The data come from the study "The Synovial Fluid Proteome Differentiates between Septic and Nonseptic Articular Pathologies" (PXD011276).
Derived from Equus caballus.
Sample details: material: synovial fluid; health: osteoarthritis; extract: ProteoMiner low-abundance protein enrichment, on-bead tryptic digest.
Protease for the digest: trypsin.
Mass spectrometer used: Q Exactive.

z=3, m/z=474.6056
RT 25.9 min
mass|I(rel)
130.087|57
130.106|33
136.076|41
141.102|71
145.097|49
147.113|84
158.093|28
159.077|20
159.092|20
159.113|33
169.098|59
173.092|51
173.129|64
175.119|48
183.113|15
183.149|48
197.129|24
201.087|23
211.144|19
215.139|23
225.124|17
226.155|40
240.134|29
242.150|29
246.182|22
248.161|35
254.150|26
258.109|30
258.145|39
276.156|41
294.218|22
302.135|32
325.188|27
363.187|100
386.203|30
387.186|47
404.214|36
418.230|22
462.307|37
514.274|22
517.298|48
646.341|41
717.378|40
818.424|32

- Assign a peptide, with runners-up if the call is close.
  1. PKPAPLTAEIQEK, 0.99

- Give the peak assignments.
  130.09 [y1-17], 147.11 [y1], 226.16 [b2], 258.15 [y2-18], 276.16 [y2], 302.14 [internal-TAE], 386.20 [y3-18], 387.19 [y3-17], 404.21 [y3], 517.30 [y4], 646.34 [y5], 717.38 [y6], 818.42 [y7]

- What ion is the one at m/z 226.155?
  At m/z 226.155: b2, corresponding to the first 2 residues (PK), charge 1+.

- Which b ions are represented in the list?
  b2.

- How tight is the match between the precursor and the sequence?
  The deviation from the calculated m/z of 474.6048 is +1.7 ppm.